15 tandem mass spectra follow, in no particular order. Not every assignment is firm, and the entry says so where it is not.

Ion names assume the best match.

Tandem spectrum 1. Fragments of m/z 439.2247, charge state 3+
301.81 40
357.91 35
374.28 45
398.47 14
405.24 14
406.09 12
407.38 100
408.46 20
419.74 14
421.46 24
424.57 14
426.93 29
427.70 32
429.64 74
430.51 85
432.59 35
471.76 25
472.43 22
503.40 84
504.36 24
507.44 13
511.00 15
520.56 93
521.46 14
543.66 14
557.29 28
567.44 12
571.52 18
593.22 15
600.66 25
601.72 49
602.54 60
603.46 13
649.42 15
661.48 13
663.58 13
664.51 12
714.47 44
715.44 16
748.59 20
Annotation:
m/z 357.91: b6^2
m/z 374.28: y3
m/z 398.47: b7-H2O^2
m/z 407.38: b7^2
m/z 471.76: b8^2
m/z 503.40: y4
m/z 504.36: y4 M+1
m/z 571.52: b10^2
m/z 602.54: y5
m/z 603.46: y5 M+1
m/z 714.47: b6
Hits:
- ERDEALVEAQR	confident, 99%

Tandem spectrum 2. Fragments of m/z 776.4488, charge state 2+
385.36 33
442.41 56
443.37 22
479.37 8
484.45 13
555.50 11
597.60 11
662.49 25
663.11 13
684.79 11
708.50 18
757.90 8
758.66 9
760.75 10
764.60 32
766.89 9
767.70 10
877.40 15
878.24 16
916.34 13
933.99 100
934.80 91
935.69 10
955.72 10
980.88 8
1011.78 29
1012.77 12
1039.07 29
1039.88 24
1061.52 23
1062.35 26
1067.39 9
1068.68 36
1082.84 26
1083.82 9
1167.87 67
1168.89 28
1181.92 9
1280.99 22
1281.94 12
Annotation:
m/z 385.36: y3
m/z 442.41: a4
m/z 484.45: y4
m/z 597.60: y5
m/z 684.79: y12^2
m/z 767.70: prec-H2O^2
m/z 955.72: b9
m/z 1011.78: y9
m/z 1012.77: y9 M+1
m/z 1068.68: b10
m/z 1082.84: y10
m/z 1083.82: y10 M+1
m/z 1167.87: b11
m/z 1168.89: b11 M+1
m/z 1181.92: y11
m/z 1280.99: b12
m/z 1281.94: b12 M+1
Hits:
- LAWVAGDELLVLPR	confident, 99%

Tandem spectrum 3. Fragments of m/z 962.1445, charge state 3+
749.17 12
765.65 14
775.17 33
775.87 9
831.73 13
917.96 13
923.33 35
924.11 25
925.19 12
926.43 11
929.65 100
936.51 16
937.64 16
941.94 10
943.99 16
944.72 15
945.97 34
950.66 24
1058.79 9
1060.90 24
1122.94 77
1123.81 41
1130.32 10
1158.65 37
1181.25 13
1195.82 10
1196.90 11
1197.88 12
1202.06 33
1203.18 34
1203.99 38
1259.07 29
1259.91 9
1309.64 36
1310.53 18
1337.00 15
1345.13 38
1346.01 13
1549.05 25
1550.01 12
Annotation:
m/z 749.17: y22^3
m/z 765.65: y8
m/z 775.17: y15^2
m/z 831.73: y16^2
m/z 937.64: y10
m/z 1060.90: b21^2
m/z 1122.94: y22^2
m/z 1195.82: y12
m/z 1202.06: y24^2
m/z 1259.07: y25^2
m/z 1337.00: b14
m/z 1345.13: y27^2
m/z 1549.05: y15
m/z 1550.01: y15 M+1
Hits:
- VPATNSAPSEVAVLPQKEEGDSTAQSSGK	probable, 90%

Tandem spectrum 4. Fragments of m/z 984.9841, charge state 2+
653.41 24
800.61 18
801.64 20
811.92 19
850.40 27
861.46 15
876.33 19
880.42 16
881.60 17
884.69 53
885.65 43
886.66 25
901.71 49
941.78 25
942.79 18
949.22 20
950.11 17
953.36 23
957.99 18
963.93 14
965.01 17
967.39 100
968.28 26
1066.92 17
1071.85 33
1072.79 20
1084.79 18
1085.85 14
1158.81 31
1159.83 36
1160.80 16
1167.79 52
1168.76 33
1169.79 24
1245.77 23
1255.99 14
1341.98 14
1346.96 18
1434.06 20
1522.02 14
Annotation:
m/z 653.41: y6
m/z 800.61: y7
m/z 901.71: y8
m/z 1071.85: y10
m/z 1072.79: y10 M+1
m/z 1158.81: y11
m/z 1245.77: y12
m/z 1346.96: y13
m/z 1434.06: y14
Hits:
- FTVTSSTSSGITFTSFGNK	probable, 90%

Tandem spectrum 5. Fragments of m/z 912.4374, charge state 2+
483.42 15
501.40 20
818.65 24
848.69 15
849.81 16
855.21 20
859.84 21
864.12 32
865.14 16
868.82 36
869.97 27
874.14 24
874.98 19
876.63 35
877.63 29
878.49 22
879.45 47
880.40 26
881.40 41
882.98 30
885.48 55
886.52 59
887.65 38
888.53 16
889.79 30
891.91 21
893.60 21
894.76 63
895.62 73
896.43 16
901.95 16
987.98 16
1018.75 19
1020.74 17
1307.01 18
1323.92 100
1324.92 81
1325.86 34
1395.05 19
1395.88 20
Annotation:
m/z 483.42: b5-H2O
m/z 501.40: b5
m/z 818.65: y17^2
m/z 868.82: y18^2
m/z 1323.92: y14
m/z 1324.92: y14 M+1
Hits:
- STLQAPSSADGNSSSSSIK	possible, 60%

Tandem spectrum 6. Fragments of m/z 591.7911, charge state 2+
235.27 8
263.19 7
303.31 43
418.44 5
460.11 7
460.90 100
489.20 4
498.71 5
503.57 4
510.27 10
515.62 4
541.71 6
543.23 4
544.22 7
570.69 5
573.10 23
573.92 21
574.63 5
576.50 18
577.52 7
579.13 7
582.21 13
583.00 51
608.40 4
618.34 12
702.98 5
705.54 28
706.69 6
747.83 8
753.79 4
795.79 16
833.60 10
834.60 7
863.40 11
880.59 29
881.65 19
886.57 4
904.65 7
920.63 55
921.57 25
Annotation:
m/z 235.27: a2
m/z 263.19: b2
m/z 303.31: y2
m/z 418.44: y3
m/z 460.90: y8^2
m/z 576.50: y5
m/z 577.52: y5 M+1
m/z 583.00: prec-H2O^2
m/z 705.54: y6
m/z 706.69: y6 M+1
m/z 833.60: y7
m/z 880.59: b8
m/z 881.65: b8 M+1
m/z 920.63: y8
m/z 921.57: y8 M+1
Hits:
- YVSQESADKR	confident, 99%

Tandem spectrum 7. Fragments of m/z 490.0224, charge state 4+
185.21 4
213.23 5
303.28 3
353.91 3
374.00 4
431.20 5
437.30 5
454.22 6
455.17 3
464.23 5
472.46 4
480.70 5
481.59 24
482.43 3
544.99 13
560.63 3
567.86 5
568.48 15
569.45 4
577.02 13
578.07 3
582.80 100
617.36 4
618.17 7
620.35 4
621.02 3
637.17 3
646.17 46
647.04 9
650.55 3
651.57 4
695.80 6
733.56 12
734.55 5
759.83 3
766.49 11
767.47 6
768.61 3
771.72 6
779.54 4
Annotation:
m/z 185.21: a2
m/z 213.23: b2
m/z 303.28: y2
m/z 544.99: y14^3
m/z 568.48: b5
m/z 569.45: b5 M+1
m/z 582.80: y15^3
m/z 617.36: y10^2
m/z 646.17: y11^2
m/z 766.49: y6-H2O
Hits:
- VIINQVGDNGYRPDLKR	confident, 99%

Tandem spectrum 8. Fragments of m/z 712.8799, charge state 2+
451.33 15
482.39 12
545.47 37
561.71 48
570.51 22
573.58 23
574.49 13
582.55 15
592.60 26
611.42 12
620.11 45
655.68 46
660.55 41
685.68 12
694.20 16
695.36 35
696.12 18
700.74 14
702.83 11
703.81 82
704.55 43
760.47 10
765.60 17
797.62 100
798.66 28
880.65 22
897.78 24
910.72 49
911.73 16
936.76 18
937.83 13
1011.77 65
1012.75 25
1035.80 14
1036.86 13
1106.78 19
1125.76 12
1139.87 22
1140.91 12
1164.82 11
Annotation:
m/z 545.47: y5
m/z 570.51: y10^2
m/z 620.11: y11^2
m/z 655.68: y12^2
m/z 660.55: y6
m/z 703.81: prec-H2O^2
m/z 765.60: b7
m/z 797.62: y7
m/z 798.66: y7 M+1
m/z 880.65: b8
m/z 910.72: y8
m/z 911.73: y8 M+1
m/z 1011.77: y9
m/z 1012.75: y9 M+1
m/z 1106.78: b10
m/z 1139.87: y10
m/z 1140.91: y10 M+1
Hits:
- DAVQTLHDLLSGR	confident, 99%

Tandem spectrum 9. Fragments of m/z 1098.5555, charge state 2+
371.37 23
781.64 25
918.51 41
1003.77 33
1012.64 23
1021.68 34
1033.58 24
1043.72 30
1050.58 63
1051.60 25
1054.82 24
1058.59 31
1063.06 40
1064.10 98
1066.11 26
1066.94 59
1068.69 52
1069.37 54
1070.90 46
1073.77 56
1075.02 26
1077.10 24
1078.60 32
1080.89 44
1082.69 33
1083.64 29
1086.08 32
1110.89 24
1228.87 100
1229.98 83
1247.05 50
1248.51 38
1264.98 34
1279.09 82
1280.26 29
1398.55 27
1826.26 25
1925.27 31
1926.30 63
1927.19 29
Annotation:
m/z 371.37: y3
m/z 781.64: y7
m/z 918.51: b8
m/z 1063.06: y19^2
m/z 1068.69: b10-H2O
m/z 1110.89: y10
m/z 1279.09: y12
m/z 1280.26: y12 M+1
m/z 1826.26: b17
m/z 1925.27: b18
Hits:
- AQDVVEM[Oxidation]EPASQNSPLLVPR	probable, 90%

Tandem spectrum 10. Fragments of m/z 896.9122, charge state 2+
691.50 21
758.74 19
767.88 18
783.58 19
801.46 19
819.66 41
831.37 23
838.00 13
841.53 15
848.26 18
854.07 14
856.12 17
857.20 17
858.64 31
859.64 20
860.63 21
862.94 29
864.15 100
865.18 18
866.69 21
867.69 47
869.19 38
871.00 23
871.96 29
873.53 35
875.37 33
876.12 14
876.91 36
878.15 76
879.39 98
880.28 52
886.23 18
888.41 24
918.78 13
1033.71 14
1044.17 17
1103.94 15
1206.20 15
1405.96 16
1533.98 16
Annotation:
m/z 691.50: y6
m/z 819.66: y7
m/z 875.37: b7
m/z 918.78: y8
m/z 1033.71: y9
m/z 1405.96: y12
m/z 1533.98: y13
Hits:
- MQQDKEDVQNEVSSR	confident, 99%

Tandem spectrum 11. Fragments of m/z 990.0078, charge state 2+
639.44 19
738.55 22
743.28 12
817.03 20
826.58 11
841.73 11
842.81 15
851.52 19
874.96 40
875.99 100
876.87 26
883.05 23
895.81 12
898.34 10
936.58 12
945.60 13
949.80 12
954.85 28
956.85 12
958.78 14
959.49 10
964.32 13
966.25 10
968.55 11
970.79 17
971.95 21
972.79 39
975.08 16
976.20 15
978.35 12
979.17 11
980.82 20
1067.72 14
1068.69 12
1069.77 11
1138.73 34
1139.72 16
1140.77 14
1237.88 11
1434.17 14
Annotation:
m/z 639.44: y5
m/z 738.55: y6
m/z 826.58: y15^2
m/z 841.73: b8
m/z 851.52: y7
m/z 883.05: y16^2
m/z 1067.72: y9
m/z 1068.69: y9 M+1
m/z 1138.73: y10
m/z 1139.72: y10 M+1
m/z 1237.88: y11
Hits:
- TIIQATNVASEIVDTM[Oxidation]EK	confident, 99%

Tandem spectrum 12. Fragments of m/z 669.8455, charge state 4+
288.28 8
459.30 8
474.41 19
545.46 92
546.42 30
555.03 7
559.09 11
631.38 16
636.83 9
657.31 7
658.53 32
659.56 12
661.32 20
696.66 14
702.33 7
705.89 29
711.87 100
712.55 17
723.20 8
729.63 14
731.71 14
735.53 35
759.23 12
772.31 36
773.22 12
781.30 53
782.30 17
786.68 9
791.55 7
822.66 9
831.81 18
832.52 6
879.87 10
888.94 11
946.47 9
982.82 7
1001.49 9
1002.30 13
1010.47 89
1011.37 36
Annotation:
m/z 288.28: y2
m/z 474.41: y4
m/z 545.46: y5
m/z 546.42: y5 M+1
m/z 555.03: b15^3
m/z 559.09: b10^2 or y10^2
m/z 631.38: b17^3
m/z 658.53: y6
m/z 659.56: y6 M+1
m/z 731.71: b13^2
m/z 735.53: b20^3
m/z 781.30: b14^2 or y14^2
m/z 786.68: y7
m/z 822.66: b15-H2O^2
m/z 831.81: b15^2
m/z 888.94: b16^2
m/z 1010.47: b18^2
Hits:
- VHTVLISTQHDETVTNDQIAADLR	probable, 90%

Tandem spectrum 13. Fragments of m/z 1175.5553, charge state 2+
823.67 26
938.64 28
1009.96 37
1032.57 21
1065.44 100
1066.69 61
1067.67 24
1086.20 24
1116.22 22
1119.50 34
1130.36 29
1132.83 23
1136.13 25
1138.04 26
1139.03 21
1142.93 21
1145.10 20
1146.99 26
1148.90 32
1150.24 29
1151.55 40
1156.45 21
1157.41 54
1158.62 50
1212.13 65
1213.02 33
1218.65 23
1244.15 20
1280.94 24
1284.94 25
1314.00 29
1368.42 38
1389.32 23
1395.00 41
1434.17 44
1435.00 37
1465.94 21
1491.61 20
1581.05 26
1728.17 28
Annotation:
m/z 823.67: y7
m/z 938.64: y8 or b9-H2O
m/z 1119.50: y21^2
m/z 1280.94: y12
m/z 1284.94: b12
m/z 1395.00: y13
m/z 1465.94: y14
m/z 1581.05: y15
m/z 1728.17: y16
Hits:
- LFGASFFDANLTGADFSDADLR	probable, 90%

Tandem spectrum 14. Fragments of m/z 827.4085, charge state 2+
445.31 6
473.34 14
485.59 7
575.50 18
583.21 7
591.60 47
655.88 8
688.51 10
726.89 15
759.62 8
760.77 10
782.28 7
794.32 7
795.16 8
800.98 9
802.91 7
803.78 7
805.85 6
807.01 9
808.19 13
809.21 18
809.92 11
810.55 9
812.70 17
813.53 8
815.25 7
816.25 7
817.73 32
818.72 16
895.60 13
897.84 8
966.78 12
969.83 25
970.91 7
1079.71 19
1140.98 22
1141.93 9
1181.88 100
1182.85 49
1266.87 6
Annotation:
m/z 445.31: a4
m/z 473.34: b4
m/z 485.59: y9^2
m/z 575.50: y5
m/z 591.60: y11^2
m/z 688.51: y6
m/z 759.62: y7
m/z 895.60: b8
m/z 966.78: b9
m/z 969.83: y9
m/z 970.91: y9 M+1
m/z 1079.71: b10
m/z 1181.88: y11
m/z 1182.85: y11 M+1
Hits:
- DDLEPDPLAIQNSAR	confident, 99%

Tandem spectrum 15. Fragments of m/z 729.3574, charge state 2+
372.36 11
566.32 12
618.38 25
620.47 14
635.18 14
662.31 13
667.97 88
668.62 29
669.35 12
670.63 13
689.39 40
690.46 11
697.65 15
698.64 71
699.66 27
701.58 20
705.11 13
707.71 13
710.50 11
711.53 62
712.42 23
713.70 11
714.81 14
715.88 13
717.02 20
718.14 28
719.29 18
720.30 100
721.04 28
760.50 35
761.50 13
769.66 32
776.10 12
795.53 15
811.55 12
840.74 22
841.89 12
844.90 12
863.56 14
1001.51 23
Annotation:
m/z 618.38: b5
m/z 635.18: y12^2
m/z 689.39: b6
m/z 690.46: b6 M+1
m/z 698.64: y6
m/z 699.66: y6 M+1
m/z 720.30: prec-H2O^2
m/z 760.50: b7
m/z 761.50: b7 M+1
m/z 769.66: y7
m/z 840.74: y8
m/z 841.89: y8 M+1
Hits:
- [Acetyl]-M[Oxidation]QDNAAAPALEIR	probable, 90%

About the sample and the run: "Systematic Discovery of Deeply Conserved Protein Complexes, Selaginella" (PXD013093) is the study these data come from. The sample under study is from Selaginella moellendorffii. The protease used was trypsin. Mass spectrometer used: Orbitrap Fusion Lumos. Low-resolution MS/MS; allow 0.5 m/z on fragment masses.